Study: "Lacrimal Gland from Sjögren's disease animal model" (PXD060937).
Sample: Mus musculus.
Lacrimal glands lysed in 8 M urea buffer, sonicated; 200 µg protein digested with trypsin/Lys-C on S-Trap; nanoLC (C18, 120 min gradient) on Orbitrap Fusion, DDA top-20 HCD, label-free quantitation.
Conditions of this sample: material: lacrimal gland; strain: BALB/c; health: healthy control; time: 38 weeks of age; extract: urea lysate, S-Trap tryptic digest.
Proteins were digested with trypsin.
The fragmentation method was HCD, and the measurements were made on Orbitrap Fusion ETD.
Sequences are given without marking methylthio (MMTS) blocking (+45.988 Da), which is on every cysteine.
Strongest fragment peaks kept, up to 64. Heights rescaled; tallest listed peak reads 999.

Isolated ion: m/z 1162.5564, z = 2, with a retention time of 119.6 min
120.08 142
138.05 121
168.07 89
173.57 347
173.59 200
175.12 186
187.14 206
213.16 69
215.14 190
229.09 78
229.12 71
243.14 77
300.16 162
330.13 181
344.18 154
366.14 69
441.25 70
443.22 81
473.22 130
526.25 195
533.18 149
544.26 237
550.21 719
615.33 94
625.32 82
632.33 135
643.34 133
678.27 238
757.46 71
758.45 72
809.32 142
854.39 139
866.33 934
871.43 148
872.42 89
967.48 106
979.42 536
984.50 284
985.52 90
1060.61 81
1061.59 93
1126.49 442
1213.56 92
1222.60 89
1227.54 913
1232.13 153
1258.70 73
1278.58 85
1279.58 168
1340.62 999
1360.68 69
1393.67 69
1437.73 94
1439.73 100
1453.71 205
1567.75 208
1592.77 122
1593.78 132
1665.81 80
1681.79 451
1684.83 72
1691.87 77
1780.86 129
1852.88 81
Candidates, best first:
1. TLEEAVNNIITFLGMQPCER | very high
Theoretical neutral mass: 2323.1011 Da
Cleavages seen: 16 of 19
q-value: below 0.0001
Source protein: Coatomer subunit gamma-2 (Copg2, Q9QXK3)
Organism: Mus musculus
Observed mass: 2323.098 Da
Residues whose order the peaks leave open: T1-L2, P17-E19
Explained peaks: imm. F 120.08; y1 175.12; a2 187.14; b2 215.14; int(NN) 229.09; int(LE) 243.14; int(EAV) 300.16; int(EEA) 330.13; b3 344.18; int(VNNI) 441.25; int(LEEA) 443.22; b4 473.22; b5-H2O 526.25; y4-NH3 533.18; b5 544.26; y4 550.21; b6-H2O 625.32; b6 643.34; y5 678.27; y6 809.32; b8-NH3 854.39; y7 866.33; b8 871.43; b9-NH3 967.48; y8 979.42; b9 984.50; y9 1126.49; y10 1227.54; y11 1340.62; y12 1453.71; y13 1567.75; y14 1681.79; y15 1780.86